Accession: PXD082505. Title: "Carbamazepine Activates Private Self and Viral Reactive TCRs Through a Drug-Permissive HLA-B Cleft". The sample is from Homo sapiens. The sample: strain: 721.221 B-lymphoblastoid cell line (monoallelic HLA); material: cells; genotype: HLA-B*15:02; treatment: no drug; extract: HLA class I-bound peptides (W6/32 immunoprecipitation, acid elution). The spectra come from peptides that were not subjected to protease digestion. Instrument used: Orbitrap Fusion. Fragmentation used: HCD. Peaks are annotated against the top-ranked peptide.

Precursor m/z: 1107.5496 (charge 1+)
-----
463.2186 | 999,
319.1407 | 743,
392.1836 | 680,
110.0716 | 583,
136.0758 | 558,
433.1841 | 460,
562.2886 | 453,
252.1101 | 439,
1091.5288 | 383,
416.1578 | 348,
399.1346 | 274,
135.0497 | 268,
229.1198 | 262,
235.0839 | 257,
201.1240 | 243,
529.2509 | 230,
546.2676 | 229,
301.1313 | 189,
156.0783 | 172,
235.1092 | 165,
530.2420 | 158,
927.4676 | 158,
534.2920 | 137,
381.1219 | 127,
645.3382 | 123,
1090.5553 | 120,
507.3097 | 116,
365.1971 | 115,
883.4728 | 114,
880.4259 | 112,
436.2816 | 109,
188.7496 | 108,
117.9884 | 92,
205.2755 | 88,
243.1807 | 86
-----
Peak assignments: 319.1407 -> y2 +HY, 433.1841 -> y3 +N, 546.2676 -> y4 +I, 645.3382 -> y5 +V, 229.1198 -> b2 +DL, 392.1836 -> b3 +Y, 463.2186 -> b4 +A, 562.2886 -> b5 +V, 301.1313 -> y2-H2O, 201.1240 -> a2, 534.2920 -> a5, 235.1092 -> internal YA, 252.1101 -> internal NH, 365.1971 -> internal INH, 110.0716 -> imm. H, 136.0758 -> imm. Y
Possible sequences:
* DLYAVINHY	99%
PTMs: none; Molecular formula: C52H74N12O15; Calculated mass: 1106.5397 Da; Error: +2.4 ppm; Species: Homo sapiens; Observed mass: 1106.542 Da; Residues whose order the peaks leave open: D1-L2, H8-Y9